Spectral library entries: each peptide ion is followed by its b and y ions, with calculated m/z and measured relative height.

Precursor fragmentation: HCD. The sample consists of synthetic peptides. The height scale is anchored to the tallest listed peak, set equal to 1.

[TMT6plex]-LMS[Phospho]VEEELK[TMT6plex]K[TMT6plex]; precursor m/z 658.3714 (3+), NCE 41
- 376.276; 1.00 = y1
- 343.254; 0.82 = b1
- 474.295; 0.29 = b2
- 423.812; 0.15 = y3(2+)
- 733.534; 0.14 = y2
- 552.855; 0.13 = y5(2+)
- 488.334; 0.10 = y4(2+)
- 367.270; 0.09 = y2(2+)
- 666.911; 0.08 = y7(2+)
- 617.376; 0.06 = y6(2+)
- 975.660; 0.05 = y4
- 846.618; 0.04 = y3
- 1233.745; 0.02 = y6

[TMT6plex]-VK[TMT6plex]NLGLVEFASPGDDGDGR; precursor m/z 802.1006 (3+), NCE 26
- 656.424; 1.00 = b8(2+)
- 765.476; 1.00 = b10(2+)
- 808.992; 0.95 = b11(2+)
- 788.317; 0.70 = y8
- 729.958; 0.65 = b9(2+)
- 542.368; 0.50 = b6(2+)
- 591.902; 0.50 = b7(2+)
- 875.349; 0.50 = y9
- 232.140; 0.45 = y2
- 1001.057; 0.40 = b15(2+)
- 404.189; 0.35 = y4
- 946.386; 0.30 = y10
- 1087.081; 0.30 = b17(2+)
- 519.216; 0.25 = y5
- 1222.497; 0.20 = y12
- 394.662; 0.15 = y8(2+)
- 485.826; 0.15 = b5(2+)
- 943.543; 0.15 = b14(2+)
- 1093.454; 0.15 = y11
- 1115.591; 0.10 = b18(2+)

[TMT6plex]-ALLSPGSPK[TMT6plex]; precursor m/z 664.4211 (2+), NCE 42
- 414.291; 1.00 = b2
- 301.207; 0.95 = b1
- 473.328; 0.94 = y2
- 714.435; 0.63 = y5
- 527.375; 0.54 = b3
- 614.407; 0.40 = b4
- 801.467; 0.22 = y6
- 376.276; 0.16 = y1
- 560.361; 0.12 = y3
- 617.382; 0.11 = y4
- 855.514; 0.07 = b7
- 768.482; 0.06 = b6
- 914.551; 0.05 = y7
- 1027.635; 0.03 = y8
- 357.721; 0.02 = y5(2+)

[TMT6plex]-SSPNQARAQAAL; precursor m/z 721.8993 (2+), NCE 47
- 404.234; 1.00 = b2
- 317.202; 0.64 = b1
- 615.330; 0.52 = b4
- 743.389; 0.36 = b5
- 1039.564; 0.24 = y10
- 814.426; 0.22 = b6
- 132.102; 0.15 = y1
- 485.767; 0.14 = b7(2+)
- 1126.596; 0.13 = y11
- 203.139; 0.10 = y2
- 700.410; 0.10 = y7
- 629.373; 0.09 = y6
- 585.315; 0.08 = b9(2+)
- 828.469; 0.06 = y8
- 942.512; 0.06 = y9
- 501.287; 0.03 = b3
- 1041.564; 0.03 = b8

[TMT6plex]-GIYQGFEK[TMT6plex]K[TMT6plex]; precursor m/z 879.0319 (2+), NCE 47
- 287.192; 1.00 = b1
- 400.276; 0.44 = b2
- 376.276; 0.22 = y1
- 563.339; 0.17 = b3
- 691.398; 0.13 = b4
- 748.419; 0.09 = b5
- 733.534; 0.07 = y2
- 895.488; 0.04 = b6
- 862.576; 0.03 = y3
- 1024.530; 0.02 = b7
- 1066.666; 0.02 = y5
- 505.326; 0.01 = y4(2+)
- 1009.645; 0.01 = y4

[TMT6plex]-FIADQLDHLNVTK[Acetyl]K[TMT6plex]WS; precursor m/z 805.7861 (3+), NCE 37
- 1032.556; 1.00 = b7
- 585.311; 0.76 = b8(2+)
- 676.387; 0.55 = b4
- 920.540; 0.43 = y5
- 698.875; 0.36 = b10(2+)
- 1133.652; 0.34 = y7
- 804.445; 0.31 = b5
- 649.387; 0.29 = y3
- 561.360; 0.17 = b3
- 641.853; 0.17 = b9(2+)
- 819.493; 0.17 = y4
- 377.239; 0.16 = b1
- 490.323; 0.16 = b2
- 917.529; 0.16 = b6
- 1019.609; 0.16 = y6
- 1246.736; 0.12 = y8
- 748.409; 0.11 = b11(2+)
- 692.401; 0.09 = y9(2+)
- 1169.615; 0.05 = b8

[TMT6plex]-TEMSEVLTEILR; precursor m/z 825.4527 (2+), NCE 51
- 807.376; 1.00 = b5
- 175.119; 0.93 = y1
- 460.260; 0.51 = b2
- 678.333; 0.35 = b4
- 591.301; 0.33 = b3
- 331.218; 0.28 = b1
- 906.444; 0.27 = b6
- 401.287; 0.13 = y3
- 288.203; 0.09 = y2
- 530.330; 0.04 = y4
- 631.377; 0.04 = y5
- 843.530; 0.04 = y7
- 1019.528; 0.04 = b7
- 744.461; 0.03 = y6

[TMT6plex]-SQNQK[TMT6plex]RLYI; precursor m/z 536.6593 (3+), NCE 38
- 522.814; 1.00 = b5(2+)
- 295.165; 0.57 = y2
- 445.261; 0.57 = b2
- 559.304; 0.43 = b3
- 646.388; 0.43 = y8(2+)
- 317.202; 0.29 = b1
- 132.102; 0.14 = y1
- 564.350; 0.14 = y4
- 582.359; 0.14 = y7(2+)
- 687.362; 0.14 = b4

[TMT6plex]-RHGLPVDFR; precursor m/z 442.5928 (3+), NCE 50
- 322.187; 1.00 = y2
- 175.119; 0.70 = y1
- 290.679; 0.19 = b3(2+)
- 386.271; 0.12 = b1
- 262.169; 0.11 = b2(2+)
- 347.222; 0.09 = b4(2+)
- 580.352; 0.06 = b3
- 437.214; 0.05 = y3
- 193.639; 0.04 = b1(2+)
- 395.748; 0.04 = b5(2+)
- 633.336; 0.04 = y5
- 536.283; 0.03 = y4
- 693.436; 0.03 = b4
- 523.330; 0.02 = b2
- 803.441; 0.01 = y7